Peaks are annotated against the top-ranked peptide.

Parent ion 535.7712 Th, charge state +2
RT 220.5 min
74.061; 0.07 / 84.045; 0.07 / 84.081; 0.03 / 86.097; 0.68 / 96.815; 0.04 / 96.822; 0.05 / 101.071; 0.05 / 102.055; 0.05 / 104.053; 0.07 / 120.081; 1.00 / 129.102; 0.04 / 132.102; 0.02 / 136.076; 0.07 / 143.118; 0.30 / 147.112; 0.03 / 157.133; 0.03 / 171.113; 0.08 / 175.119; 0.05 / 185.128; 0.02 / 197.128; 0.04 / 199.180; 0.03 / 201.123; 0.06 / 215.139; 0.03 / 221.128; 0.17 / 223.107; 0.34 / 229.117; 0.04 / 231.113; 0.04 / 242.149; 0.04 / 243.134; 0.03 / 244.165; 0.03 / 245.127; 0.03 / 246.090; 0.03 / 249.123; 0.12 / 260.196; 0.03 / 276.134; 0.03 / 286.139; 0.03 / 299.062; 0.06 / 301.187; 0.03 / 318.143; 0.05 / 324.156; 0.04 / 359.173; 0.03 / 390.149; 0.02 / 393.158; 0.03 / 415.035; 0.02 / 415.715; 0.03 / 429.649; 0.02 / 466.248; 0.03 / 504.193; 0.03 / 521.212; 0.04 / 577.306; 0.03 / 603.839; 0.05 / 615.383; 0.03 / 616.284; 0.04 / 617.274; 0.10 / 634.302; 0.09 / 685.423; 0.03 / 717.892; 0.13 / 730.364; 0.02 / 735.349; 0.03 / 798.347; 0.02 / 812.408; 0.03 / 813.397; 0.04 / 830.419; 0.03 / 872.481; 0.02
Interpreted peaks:
223.11 y2 +FG
324.16 y3 +T
276.13 b2 +QF
521.21 b4 +MN
634.30 b5 +L
390.15 b3-NH3
504.19 b4-NH3
616.28 b5-H2O
617.27 b5-NH3
730.36 b6-NH3
830.42 b7-H2O
101.07 a1
197.13 internal LT-H2O
215.14 internal LT
221.13 internal TF-CO
231.11 internal TF-H2O
246.09 internal MN
249.12 internal TF
359.17 internal MNL
393.16 internal FMN
74.06 imm. T
84.05 imm. Q-NH3
86.10 imm. L/I
104.05 imm. M
120.08 imm. F
Top candidate: QFMNLLTFG
Reliability: 0.99
Modified residues: none
Chemical formula: C50H75N11O13S
Precursor error: +1.1 ppm
Explained intensity: 64%
Backbone bonds with an ion: 5 of 8
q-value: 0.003
Order not fixed by the main ion series: Q1-F2, M3-N4, F8-G9

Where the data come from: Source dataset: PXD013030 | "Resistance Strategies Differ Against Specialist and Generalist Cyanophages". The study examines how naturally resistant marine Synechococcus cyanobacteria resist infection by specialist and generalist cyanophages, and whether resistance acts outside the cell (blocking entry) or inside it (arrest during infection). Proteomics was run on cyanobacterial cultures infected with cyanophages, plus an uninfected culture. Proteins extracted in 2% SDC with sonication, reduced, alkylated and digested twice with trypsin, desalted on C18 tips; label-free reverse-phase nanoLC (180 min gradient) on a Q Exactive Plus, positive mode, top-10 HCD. Experimental condition: organism: Synechococcus; treatment: cyanophage infection. Digestion protease: trypsin. Fragmentation technique: HCD.